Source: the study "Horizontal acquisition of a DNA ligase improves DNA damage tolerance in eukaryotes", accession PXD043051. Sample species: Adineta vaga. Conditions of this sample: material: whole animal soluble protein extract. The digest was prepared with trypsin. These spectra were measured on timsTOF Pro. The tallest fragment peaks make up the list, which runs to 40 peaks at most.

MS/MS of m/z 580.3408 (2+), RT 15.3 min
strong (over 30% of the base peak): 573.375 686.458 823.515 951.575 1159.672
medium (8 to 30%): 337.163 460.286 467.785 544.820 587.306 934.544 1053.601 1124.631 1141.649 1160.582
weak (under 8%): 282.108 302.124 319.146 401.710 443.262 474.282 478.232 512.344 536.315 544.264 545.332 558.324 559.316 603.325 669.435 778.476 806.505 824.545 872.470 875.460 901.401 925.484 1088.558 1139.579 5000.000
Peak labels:
337.163,b3+
443.262,y4-NH3+
460.286,y4+
544.820,y9++
573.375,y5+
587.306,b5+
669.435,y6-NH3+
686.458,y6+
823.515,y7+
872.470,b8+
934.544,y8-NH3+
951.575,y8+
1159.672,precursor+
Possible identities: {"AHQHLLTAIR": "confident, 99%"}
Modified residues: none; Formula: C51H86N18O13; Error: +4.2 ppm; Intensity explained: 73%; Neutral mass: 1158.667 Da; Residues the ladder does not order: T7-A8, I9-R10